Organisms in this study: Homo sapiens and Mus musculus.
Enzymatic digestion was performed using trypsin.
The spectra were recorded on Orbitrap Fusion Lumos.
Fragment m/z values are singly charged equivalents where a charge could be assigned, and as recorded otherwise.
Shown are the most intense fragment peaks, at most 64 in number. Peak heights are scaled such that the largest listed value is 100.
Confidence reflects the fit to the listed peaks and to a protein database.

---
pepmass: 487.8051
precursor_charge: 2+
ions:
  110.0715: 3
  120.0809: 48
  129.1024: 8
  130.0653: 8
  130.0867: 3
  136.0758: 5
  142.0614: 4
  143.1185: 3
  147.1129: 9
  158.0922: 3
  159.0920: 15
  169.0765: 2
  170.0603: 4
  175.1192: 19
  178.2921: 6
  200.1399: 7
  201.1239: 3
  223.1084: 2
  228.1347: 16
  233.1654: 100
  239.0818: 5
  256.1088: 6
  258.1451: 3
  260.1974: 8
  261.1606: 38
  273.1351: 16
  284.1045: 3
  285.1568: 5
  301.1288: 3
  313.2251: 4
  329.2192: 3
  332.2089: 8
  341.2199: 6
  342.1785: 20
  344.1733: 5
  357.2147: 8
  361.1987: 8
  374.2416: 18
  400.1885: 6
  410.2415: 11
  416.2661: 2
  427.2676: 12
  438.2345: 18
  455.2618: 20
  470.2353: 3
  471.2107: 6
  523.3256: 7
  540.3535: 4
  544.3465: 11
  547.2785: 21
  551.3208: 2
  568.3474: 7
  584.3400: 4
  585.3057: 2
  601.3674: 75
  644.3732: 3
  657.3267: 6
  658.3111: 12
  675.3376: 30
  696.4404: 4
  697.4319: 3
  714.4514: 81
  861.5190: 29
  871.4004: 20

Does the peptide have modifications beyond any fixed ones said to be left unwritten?
No, nothing to report.

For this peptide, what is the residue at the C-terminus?
Lysine, K.

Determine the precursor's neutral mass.
Take the m/z, subtract 1.00728, multiply what remains by 2, and you get 973.596 Da.

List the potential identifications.
IFIGGLNIK, probability 98%

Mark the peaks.
120.0809: imm(F) | 129.1024: y1-H2O | 130.0867: y1-NH3 | 147.1129: y1 | 200.1399: internal LN-CO | 228.1347: internal LN | 233.1654: a2 | 260.1974: y2 | 261.1606: b2 | 285.1568: internal GLN | 341.2199: internal LNI | 342.1785: internal GGLN | 357.2147: y3-NH3 | 374.2416: b3 | 544.3465: y5 | 584.3400: y6-NH3 | 601.3674: b6 | 697.4319: y7-NH3 | 714.4514: y7 | 861.5190: y8

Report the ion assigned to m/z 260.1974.
The peak at m/z 260.1974 is assigned to y2, which represents the last 2 residues (IK), charge 1+.